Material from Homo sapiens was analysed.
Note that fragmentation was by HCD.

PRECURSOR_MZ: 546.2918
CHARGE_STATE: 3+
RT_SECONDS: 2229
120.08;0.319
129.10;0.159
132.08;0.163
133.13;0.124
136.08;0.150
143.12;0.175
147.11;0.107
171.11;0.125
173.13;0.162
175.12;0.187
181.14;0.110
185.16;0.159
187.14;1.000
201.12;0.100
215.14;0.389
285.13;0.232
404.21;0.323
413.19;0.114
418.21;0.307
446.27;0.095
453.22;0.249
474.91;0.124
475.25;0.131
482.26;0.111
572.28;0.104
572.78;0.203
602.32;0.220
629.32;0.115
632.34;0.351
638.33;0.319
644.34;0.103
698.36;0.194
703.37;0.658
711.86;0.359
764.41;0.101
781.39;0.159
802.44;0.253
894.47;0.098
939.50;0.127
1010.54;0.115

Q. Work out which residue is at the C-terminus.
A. R, that is, arginine.

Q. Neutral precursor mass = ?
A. In daltons, 1635.854, from (m/z − 1.00728) × 3.

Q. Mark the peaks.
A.
mz,ion
175.12,y1
446.27,y4
632.34,y6
703.37,y7
802.44,y8
939.50,y9
1010.54,y10
638.33,y12(2+)
711.86,y13(2+)
474.91,y13(3+)
215.14,b2
698.36,b6
418.21,b7(2+)
629.32,y12-18(2+)
187.14,a2
143.12,int(VA-28)
171.11,int(VA)
173.13,int(TV-28)
201.12,int(TV)
285.13,int(FH)
413.19,int(FHQ)
120.08,Imm-F
475.25,y13(3+) isotope

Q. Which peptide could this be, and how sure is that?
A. TLFHQAHVAGETVAR, probability 0.99